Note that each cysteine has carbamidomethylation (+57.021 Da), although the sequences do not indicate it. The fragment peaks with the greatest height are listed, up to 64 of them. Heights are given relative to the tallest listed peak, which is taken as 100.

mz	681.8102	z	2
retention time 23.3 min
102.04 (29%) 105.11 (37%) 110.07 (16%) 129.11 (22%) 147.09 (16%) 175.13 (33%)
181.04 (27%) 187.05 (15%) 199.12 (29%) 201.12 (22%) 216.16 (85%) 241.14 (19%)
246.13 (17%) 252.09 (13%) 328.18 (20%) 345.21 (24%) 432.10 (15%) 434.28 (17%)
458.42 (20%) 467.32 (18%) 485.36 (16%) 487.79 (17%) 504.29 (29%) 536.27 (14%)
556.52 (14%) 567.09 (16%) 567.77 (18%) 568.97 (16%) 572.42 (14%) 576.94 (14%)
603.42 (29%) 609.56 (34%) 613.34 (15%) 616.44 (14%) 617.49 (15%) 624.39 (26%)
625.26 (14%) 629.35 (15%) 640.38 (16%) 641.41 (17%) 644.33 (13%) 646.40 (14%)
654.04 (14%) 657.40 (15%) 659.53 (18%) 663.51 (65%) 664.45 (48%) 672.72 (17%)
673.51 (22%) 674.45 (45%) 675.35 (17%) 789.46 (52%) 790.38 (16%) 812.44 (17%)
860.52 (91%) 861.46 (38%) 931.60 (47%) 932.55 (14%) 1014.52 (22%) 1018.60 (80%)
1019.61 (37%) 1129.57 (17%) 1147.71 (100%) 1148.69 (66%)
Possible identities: {"SQESAADAVEEAR": "high, 99%"}
PTMs: none
Elemental formula: C53H87N17O25
Theoretical neutral mass: 1361.6059 Da
Error: -0.0 ppm
Cleavages seen: 10 of 12
Organism: Toxoplasma gondii
Neutral mass: 1361.606 Da
Peak annotations: y(1) +R at 175.13; y(2) +A at 246.13; y(4) +EE at 504.29; y(5) +V at 603.42; y(6) +A at 674.45; y(7) +D at 789.46; y(8) +A at 860.52; y(9) +A at 931.60; y(10) +S at 1018.60; y(11) +E at 1147.71; b(2) +SQ at 216.16; b(3) +E at 345.21; y(6)-NH3 at 657.40; y(11)-H2O at 1129.57; b(2)-NH3 at 199.12; b(3)-NH3 at 328.18; b(5)-H2O at 485.36; y(6) M+1 at 675.35; y(7) M+1 at 790.38; y(8) M+1 at 861.46; y(9) M+1 at 932.55; y(10) M+1 at 1019.61; y(11) M+1 at 1148.69

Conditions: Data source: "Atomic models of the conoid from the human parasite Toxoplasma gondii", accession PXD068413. Species sampled: Toxoplasma gondii. The enzyme used for digestion was trypsin. These spectra were measured on Orbitrap Eclipse. Fragment m/z values are accurate only to about 0.5.